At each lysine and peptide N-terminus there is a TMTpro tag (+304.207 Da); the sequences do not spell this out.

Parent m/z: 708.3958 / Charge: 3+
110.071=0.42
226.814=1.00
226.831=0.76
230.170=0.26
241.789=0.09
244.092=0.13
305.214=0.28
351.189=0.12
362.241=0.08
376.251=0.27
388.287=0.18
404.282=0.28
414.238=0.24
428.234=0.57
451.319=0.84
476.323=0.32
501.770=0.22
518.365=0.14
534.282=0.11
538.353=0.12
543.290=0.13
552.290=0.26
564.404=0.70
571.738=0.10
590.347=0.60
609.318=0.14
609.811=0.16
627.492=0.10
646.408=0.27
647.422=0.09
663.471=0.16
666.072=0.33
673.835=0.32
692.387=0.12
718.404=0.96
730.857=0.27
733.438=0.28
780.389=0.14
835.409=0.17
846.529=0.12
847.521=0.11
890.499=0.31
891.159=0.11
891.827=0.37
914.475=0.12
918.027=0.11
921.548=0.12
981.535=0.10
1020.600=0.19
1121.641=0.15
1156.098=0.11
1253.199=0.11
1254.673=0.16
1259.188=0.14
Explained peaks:
110.07 → imm. H
244.09 → int DQ
305.21 → whole tag
428.23 → b5++
451.32 → y1
501.77 → b6++
543.29 → b7-H2O++
552.29 → b7++
564.40 → y2
590.35 → b3
609.32 → b8++
663.47 → y3
673.84 → b9++
718.40 → b4
730.86 → b10++
780.39 → b11++
1020.60 → y6
1121.64 → y7
Sequence: GIDQHFTNENVLK
P(correct): 0.99
Elemental formula: C82[13C]14H153N21[15N]4O28
Calculated monoisotopic mass: 2122.1668 Da
Precursor mass error: -0.6 ppm
Explained intensity: 46%
Backbone bonds with an ion: 10 of 12
Species: Bdellovibrio bacteriovorus

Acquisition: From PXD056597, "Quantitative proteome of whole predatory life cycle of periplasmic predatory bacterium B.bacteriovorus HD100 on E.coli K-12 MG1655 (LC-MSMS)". The sample is from Bdellovibrio bacteriovorus HD100. Sample conditions: strain: HD100 and K-12 MG1655; material: cell pellet; genotype: wild type; medium: Ca/HEPES buffer. Peptides were generated by digestion with trypsin. MS used: Orbitrap Fusion Lumos.